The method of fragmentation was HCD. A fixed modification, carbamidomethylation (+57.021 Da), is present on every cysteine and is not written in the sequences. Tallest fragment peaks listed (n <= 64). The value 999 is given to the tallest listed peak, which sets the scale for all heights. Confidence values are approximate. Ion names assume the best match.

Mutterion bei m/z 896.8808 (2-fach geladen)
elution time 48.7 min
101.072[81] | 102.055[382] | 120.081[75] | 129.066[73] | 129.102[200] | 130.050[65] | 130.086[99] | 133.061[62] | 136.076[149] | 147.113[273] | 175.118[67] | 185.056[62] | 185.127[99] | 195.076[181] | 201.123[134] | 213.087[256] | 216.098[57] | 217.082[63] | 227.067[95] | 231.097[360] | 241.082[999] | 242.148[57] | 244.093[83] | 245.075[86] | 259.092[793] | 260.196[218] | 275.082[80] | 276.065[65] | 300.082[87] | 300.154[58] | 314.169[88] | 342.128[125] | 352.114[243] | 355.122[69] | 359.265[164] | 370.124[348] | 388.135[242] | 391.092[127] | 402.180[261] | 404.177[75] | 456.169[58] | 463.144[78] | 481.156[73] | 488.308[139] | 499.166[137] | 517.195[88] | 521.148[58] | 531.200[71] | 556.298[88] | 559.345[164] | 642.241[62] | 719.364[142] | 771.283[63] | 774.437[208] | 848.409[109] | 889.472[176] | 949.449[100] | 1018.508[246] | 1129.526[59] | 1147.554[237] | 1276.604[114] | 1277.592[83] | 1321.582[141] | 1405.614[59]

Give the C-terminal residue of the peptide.
Lysine (K).

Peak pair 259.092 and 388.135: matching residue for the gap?
The gap equals 129.043 and corresponds to glutamate (E), which has a residue mass of 129.043.

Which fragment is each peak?
* 147.11 = y_1+
* 260.20 = y_2+
* 359.27 = y_3+
* 488.31 = y_4+
* 559.35 = y_5+
* 774.44 = y_7+
* 889.47 = y_8+
* 1018.51 = y_9+
* 1147.55 = y_10+
* 259.09 = b_2+
* 388.14 = b_3+
* 129.10 = y_1-H2O+
* 130.09 = y_1-NH3+
* 1129.53 = y_10-H2O+
* 241.08 = b_2-H2O+
* 370.12 = b_3-H2O+
* 499.17 = b_4-H2O+
* 102.06 = a_1+
* 231.10 = a_2+
* 216.10 = internal SQ
* 217.08 = internal ED-CO
* 227.07 = internal ED-H2O
* 245.08 = internal ED
* 300.15 = internal AEV
* 101.07 = imm Q

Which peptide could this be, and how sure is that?
- EEEEEEEDSQAEVLK: 0.99

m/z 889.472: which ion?
The ion at m/z 889.472 is y_8+, corresponding to the last 8 residues (DSQAEVLK), charge 1+.